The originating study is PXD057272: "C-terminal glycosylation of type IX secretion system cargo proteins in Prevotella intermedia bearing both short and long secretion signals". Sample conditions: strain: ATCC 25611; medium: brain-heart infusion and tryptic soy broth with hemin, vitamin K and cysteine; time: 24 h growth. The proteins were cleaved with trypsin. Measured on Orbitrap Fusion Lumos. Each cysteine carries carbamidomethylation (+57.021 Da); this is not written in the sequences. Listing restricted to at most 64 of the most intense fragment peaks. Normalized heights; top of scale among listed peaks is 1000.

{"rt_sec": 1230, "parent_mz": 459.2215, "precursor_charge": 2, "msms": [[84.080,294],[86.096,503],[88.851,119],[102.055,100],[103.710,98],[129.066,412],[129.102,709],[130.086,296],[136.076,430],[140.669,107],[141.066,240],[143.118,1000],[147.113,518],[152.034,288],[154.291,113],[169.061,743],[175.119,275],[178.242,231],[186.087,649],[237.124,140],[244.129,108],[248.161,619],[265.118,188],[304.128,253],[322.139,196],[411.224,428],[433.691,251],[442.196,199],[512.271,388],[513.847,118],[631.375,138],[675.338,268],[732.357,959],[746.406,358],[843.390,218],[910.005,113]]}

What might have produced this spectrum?
GQGYTYTK
Match confidence: 99%

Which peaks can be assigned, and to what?
Imm-K-NH3 84.080, y1-H2O 129.102, y1-NH3 130.086, Imm-Y 136.076, y1 147.113, b2-NH3 169.061, b2 186.087, internal YT-CO 237.124, y2 248.161, internal YT 265.118, internal GYT-H2O 304.128, internal GYT 322.139, y3 411.224, y4 512.271, y5 675.338, y6 732.357, y7-NH3 843.390

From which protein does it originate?
ATPase (CTM62_07185, A0A2D3L7F9), residues 295 to 302 (other genes whose proteins hold it: 8).

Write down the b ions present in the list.
b2.

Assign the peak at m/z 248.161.
Ion: y2. m/z: 248.161. Corresponds to the last 2 residues (TK), charge 1+.

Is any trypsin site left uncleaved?
Missed sites: 0.